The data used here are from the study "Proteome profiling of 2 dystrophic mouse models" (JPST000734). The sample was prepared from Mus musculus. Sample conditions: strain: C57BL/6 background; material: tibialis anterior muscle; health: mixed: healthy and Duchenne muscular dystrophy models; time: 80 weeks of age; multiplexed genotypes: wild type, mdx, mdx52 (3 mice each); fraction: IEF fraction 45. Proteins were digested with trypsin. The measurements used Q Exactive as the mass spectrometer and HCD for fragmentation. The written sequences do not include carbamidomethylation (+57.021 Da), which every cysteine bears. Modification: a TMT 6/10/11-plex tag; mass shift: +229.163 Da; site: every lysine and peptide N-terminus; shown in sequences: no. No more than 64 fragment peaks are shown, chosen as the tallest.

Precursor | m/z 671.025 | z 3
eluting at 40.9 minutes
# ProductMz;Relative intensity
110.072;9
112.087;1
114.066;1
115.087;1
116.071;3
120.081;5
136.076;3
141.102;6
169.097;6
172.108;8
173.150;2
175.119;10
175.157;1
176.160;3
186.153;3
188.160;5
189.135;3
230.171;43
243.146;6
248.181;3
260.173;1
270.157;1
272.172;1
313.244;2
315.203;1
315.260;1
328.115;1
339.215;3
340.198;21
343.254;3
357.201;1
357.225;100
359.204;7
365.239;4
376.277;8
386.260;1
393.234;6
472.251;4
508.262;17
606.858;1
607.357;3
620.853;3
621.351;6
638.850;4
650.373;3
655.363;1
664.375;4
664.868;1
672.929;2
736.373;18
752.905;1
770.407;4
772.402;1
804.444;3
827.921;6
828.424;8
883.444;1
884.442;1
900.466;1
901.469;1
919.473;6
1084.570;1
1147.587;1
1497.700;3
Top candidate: YDLDFKSPDDPAR(me)
ID confidence: 0.90
Modifications: methylation on R13 | Monoisotopic mass: 2010.0464 Da | Cleavages seen: 11 of 12 | Protein match: Beta-enolase (Eno3, P21550) | Location: 257-269 | Organism: Mus musculus | Observed mass: 2010.053 Da | Stretches of unproven order: P8-D9
Ions assigned: {"120.081": "F immonium", "136.076": "Y immonium", "141.102": "int. PA-CO", "169.097": "int. PA", "172.108": "y1-NH3", "189.135": "y1", "230.171": "tag ion", "243.146": "y2-NH3", "260.173": "y2", "328.115": "int. PDD", "339.215": "y3-H2O", "340.198": "y3-NH3", "357.225": "y3", "365.239": "a1", "393.234": "b1", "472.251": "y4", "508.262": "b2", "620.853": "b6++", "621.351": "b3", "655.363": "b7-H2O++", "664.375": "b7++", "736.373": "b4", "770.407": "b9++", "827.921": "b10++", "828.424": "b10++ 13C", "883.444": "b5"}